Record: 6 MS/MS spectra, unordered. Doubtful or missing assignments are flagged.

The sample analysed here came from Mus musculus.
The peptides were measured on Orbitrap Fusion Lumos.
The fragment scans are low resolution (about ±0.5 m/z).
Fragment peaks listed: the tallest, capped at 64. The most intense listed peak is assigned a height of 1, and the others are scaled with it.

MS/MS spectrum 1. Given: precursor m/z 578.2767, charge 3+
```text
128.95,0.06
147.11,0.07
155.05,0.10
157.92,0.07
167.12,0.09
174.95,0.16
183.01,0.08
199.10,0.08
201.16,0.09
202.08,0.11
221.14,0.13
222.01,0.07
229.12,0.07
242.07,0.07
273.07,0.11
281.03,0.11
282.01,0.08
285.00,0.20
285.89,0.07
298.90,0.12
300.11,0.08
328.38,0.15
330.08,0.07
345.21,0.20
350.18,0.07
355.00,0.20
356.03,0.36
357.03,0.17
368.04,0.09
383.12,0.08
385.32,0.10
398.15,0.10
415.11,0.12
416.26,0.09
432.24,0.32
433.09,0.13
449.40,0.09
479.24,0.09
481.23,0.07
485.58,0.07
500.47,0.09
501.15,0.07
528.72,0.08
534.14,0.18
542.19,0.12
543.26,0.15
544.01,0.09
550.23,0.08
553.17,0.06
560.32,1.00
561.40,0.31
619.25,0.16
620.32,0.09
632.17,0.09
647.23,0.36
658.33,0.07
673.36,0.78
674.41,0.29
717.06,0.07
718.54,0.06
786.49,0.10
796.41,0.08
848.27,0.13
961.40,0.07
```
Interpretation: no peptide assigned

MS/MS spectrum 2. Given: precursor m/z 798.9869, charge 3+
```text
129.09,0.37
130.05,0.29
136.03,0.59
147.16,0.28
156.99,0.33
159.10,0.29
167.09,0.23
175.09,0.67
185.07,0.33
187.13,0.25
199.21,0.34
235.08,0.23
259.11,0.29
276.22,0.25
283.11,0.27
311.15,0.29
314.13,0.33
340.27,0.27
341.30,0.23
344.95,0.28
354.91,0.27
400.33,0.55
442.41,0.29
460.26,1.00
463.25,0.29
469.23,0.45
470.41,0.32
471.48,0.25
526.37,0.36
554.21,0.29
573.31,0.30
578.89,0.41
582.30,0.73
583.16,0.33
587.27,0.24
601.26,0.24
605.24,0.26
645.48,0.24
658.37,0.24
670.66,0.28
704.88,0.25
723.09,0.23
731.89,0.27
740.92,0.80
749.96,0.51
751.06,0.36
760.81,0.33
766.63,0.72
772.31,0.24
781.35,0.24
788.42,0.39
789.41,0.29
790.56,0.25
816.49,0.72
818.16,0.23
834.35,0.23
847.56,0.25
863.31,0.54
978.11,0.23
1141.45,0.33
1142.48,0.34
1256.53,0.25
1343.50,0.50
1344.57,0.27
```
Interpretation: RQDS(+79.97)IPHHSDYDEEEWDR as its M+1 isotope (99%)
Molecular formula: C97H137N30O40P | Share of listed intensity explained: 40% | Bonds covered: 8 of 17
Assigned peaks: a1 at 129.09, imm. Y at 136.03, imm. W at 159.10, y1 at 175.09, b4-H3PO4(2+) at 235.08, b6-H3PO4(2+) at 340.27, b3 at 400.33, b4-H3PO4 at 469.23, b8(2+) at 526.37, b5-H3PO4 at 582.30, b5-H3PO4 iso1 at 583.16, y4-H2O at 587.27, y4 at 605.24, y11-H2O(2+) at 731.89, y11(2+) at 740.92, b7-H3PO4 at 816.49, y6 at 863.31, y8 at 1141.45, y9 at 1256.53, y10 at 1343.50, y10 iso1 at 1344.57

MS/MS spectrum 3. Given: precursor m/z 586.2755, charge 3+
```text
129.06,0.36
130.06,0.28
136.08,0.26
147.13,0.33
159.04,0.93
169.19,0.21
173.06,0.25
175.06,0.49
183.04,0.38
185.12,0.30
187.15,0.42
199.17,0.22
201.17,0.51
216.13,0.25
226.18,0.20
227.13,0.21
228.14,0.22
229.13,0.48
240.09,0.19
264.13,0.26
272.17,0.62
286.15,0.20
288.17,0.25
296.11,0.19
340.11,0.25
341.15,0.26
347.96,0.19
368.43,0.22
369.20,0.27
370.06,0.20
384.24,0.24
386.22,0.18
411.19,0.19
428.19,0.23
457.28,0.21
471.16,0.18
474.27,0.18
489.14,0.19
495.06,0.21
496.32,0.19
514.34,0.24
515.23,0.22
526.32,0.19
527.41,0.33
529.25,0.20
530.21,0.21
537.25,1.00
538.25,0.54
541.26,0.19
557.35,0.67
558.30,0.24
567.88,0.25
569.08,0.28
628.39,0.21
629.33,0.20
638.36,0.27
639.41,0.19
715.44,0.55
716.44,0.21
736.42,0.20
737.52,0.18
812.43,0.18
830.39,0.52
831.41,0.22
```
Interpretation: SVSGASTGLSSSPLSS(+79.97)PR (90%) / SVSGASTGLSSSPLS(+79.97)SPR (5%)
Molecular formula: C68H118N21O31P | Precursor mass error: +0.4 ppm | Share of listed intensity explained: 25% | Bonds covered: 6 of 17
Assigned peaks, taking the likeliest candidate: a2 at 159.04, b2-H2O at 169.19, y1 at 175.06, b2 at 187.15, y2 at 272.17, y3-H3PO4 at 341.15, b5-H2O at 384.24, y4-H3PO4 at 428.19, b6-H2O at 471.16, b6 at 489.14, y4 at 526.32, y5-H3PO4 at 541.26, y6-H3PO4 at 638.36, y6 at 736.42, y8-H3PO4 at 812.43

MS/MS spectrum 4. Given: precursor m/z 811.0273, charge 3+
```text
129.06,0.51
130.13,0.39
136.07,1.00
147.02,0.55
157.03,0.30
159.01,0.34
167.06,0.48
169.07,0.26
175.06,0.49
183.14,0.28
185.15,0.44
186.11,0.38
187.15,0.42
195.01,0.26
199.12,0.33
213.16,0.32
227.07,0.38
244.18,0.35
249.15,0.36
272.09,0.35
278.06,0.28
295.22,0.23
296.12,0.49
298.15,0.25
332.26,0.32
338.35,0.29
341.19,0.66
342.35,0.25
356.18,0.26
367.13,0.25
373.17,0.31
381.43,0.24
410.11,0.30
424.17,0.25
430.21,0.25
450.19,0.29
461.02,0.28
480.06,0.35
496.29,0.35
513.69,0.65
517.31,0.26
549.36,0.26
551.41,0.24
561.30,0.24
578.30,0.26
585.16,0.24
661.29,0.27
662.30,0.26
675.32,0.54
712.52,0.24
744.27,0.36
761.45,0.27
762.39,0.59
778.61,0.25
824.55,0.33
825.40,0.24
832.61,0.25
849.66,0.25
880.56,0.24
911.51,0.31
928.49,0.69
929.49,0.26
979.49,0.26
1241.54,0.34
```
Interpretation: no reliable match

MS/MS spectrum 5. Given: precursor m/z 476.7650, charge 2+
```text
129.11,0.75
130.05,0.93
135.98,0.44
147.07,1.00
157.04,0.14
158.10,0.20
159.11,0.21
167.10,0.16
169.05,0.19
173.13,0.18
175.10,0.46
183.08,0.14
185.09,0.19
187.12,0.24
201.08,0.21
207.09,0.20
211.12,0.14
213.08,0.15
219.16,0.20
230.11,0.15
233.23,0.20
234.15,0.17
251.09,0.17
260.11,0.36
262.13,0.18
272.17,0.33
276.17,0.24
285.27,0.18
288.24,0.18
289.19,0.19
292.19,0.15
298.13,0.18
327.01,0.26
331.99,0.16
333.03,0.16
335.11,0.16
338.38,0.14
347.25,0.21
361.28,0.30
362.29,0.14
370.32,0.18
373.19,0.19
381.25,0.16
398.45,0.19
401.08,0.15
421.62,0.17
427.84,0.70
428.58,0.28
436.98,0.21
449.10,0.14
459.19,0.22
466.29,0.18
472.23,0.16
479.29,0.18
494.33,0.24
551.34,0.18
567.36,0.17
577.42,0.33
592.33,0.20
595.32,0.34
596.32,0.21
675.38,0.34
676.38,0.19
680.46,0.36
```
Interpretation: no reliable match

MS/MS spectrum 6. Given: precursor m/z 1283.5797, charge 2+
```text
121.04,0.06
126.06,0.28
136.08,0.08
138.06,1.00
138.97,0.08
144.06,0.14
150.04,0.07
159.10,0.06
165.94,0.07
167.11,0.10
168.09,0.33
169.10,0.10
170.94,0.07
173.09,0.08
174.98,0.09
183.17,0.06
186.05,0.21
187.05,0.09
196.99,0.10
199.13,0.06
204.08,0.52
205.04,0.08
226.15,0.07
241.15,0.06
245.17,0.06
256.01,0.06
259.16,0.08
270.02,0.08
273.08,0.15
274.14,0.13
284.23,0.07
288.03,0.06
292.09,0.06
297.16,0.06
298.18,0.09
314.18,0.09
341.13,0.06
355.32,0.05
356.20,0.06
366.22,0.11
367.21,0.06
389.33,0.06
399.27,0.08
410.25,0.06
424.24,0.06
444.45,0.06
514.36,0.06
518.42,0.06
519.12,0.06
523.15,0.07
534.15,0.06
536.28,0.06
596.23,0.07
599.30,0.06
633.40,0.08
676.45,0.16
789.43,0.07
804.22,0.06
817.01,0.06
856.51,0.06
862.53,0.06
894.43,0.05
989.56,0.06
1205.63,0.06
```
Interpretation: unassigned